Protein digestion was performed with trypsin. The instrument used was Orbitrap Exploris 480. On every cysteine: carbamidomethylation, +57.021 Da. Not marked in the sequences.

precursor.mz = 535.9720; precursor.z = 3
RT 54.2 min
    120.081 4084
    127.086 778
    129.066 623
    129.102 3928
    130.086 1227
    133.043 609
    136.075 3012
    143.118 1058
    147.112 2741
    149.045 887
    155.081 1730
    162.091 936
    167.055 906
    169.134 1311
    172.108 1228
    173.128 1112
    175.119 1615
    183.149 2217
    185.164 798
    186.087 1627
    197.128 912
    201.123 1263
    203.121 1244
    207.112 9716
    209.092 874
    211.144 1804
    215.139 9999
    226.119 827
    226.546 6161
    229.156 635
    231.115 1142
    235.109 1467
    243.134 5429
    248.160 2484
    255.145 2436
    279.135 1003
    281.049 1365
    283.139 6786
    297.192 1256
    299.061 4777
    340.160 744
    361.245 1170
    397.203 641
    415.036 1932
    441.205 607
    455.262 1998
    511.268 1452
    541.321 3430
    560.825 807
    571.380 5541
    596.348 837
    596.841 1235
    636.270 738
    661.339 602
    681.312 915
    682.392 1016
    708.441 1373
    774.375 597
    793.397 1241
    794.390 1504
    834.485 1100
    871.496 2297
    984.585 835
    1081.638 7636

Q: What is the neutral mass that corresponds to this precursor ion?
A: 1604.894 Da, from (m/z − 1.00728) × 3.

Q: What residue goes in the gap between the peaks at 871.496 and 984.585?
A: The two peaks differ by 113.089; this matches leucine or isoleucine (L/I), residue mass 113.084.

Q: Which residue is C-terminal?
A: It is lysine (K).

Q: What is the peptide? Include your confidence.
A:
- IEPGQPIYHPLLTK - confident, 99%

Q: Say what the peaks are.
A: 215.139 [a_2], 1081.638 [y_9], 283.139 [PGQ internal], 571.380 [y_5], 243.134 [b_2], 129.102 [y_1-H2O], 541.321 [y_9++], 136.075 [imm Y], 147.112 [y_1], 248.160 [y_2], 871.496 [y_7], 455.262 [y_12+++], 511.268 [PIYH internal], 708.441 [y_6], 596.841 [y_10-NH3++], 130.086 [y_1-NH3], 361.245 [y_3], 682.392 [y_12++], 596.348 [y_10-H2O++], 984.585 [y_8], 397.203 [b_4], 229.156 [y_4-NH3++]